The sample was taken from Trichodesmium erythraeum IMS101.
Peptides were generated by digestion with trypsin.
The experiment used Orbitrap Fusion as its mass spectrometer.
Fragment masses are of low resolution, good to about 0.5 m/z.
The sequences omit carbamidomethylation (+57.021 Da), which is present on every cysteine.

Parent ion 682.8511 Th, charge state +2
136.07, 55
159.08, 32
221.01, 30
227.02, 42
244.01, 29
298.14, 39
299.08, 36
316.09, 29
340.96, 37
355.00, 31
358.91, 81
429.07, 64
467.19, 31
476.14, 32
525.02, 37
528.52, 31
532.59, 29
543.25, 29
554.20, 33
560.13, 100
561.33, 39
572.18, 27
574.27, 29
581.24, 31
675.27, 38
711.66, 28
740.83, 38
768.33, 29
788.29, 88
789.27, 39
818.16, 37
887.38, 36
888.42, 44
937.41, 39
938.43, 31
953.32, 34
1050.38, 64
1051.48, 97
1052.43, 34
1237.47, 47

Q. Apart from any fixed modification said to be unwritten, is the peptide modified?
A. Nope.

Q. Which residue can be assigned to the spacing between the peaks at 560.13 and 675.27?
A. The interval measures 115.14 and matches aspartate (D), residue mass 115.03.

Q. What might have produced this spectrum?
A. KWYVIDAEGQR (99%)

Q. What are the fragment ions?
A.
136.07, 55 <Y immonium>
159.08, 32 <W immonium>
221.01, 30 <n/a>
227.02, 42 <n/a>
244.01, 29 <n/a>
298.14, 39 <b2-NH3>
299.08, 36 <n/a>
316.09, 29 <n/a>
340.96, 37 <n/a>
355.00, 31 <n/a>
358.91, 81 <n/a>
429.07, 64 <n/a>
467.19, 31 <n/a>
476.14, 32 <n/a>
525.02, 37 <n/a>
528.52, 31 <n/a>
532.59, 29 <n/a>
543.25, 29 <y5-NH3>
554.20, 33 <n/a>
560.13, 100 <y5>
561.33, 39 <n/a>
572.18, 27 <n/a>
574.27, 29 <n/a>
581.24, 31 <n/a>
675.27, 38 <y6>
711.66, 28 <n/a>
740.83, 38 <n/a>
768.33, 29 <n/a>
788.29, 88 <y7>
789.27, 39 <y7 isotope>
818.16, 37 <n/a>
887.38, 36 <y8>
888.42, 44 <n/a>
937.41, 39 <n/a>
938.43, 31 <n/a>
953.32, 34 <n/a>
1050.38, 64 <y9>
1051.48, 97 <n/a>
1052.43, 34 <n/a>
1237.47, 47 <n/a>

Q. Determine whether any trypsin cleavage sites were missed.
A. 1: after K1.

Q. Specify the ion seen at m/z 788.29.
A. That peak, m/z 788.29, is y7: the last 7 residues (IDAEGQR), charge 1+.

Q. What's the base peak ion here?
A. The ion y5 gives the peak at m/z 560.13; it corresponds to the last 5 residues (AEGQR), charge 1+.

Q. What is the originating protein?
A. Large ribosomal subunit protein uL13 (rplM, Q110D4), residues 15 to 25.